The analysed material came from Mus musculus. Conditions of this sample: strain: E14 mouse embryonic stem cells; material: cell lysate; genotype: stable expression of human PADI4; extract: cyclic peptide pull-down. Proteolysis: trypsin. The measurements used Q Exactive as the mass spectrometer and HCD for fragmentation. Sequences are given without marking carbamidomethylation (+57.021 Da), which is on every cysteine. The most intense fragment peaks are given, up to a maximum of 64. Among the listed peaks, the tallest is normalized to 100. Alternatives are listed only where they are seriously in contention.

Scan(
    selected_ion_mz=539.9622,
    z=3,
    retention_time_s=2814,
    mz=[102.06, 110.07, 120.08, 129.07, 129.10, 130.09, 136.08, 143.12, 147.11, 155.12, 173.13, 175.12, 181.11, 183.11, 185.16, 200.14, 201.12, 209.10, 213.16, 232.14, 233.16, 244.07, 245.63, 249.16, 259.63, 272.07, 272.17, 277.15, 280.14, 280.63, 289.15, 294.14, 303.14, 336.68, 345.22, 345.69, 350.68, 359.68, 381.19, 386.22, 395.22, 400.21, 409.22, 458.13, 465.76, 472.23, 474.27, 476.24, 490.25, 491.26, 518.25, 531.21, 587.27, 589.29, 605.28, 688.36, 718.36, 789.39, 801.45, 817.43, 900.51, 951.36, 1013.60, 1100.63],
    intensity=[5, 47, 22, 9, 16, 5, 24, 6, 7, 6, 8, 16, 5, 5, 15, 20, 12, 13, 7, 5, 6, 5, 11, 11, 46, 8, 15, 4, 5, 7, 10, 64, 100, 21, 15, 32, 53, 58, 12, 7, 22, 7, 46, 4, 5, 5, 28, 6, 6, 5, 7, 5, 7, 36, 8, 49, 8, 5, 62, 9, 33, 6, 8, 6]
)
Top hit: HATAHSLVLVDELGR
Chance of being right: 99%
Could also be: none in contention
PTMs: none
Molecular formula: C70H116N22O22
Monoisotopic mass: 1616.8635 Da
Precursor mass error: +0.8 ppm
Explained intensity: 72%
From protein: DNA mismatch repair protein Msh6 (Msh6, P54276)
Protein positions: 1201-1215
Measured neutral mass: 1616.865 Da
Order not fixed by the main ion series: H1-A2, T3-A4
Peak labels:
| m/z | ion |
|---|---|
| 102.06 | E immonium |
| 110.07 | H immonium |
| 173.13 | int SL-CO |
| 175.12 | y1 |
| 181.11 | a2 |
| 183.11 | int SL-H2O |
| 185.16 | int LV-CO |
| 201.12 | int SL |
| 209.10 | b2 |
| 213.16 | int LV |
| 232.14 | y2 |
| 259.63 | b5++ |
| 294.14 | b6-H2O++ |
| 303.14 | b6++ |
| 345.22 | y3 |
| 350.68 | b7-H2O++ |
| 359.68 | b7++ |
| 381.19 | b4 |
| 400.21 | b8-H2O++ |
| 409.22 | b8++ |
| 465.76 | b9++ |
| 474.27 | y4 |
| 518.25 | b5 |
| 587.27 | b6-H2O |
| 589.29 | y5 |
| 605.28 | b6 |
| 688.36 | y6 |
| 718.36 | b7 |
| 801.45 | y7 |
| 817.43 | b8 |
| 900.51 | y8 |
| 1013.60 | y9 |
| 1100.63 | y10 |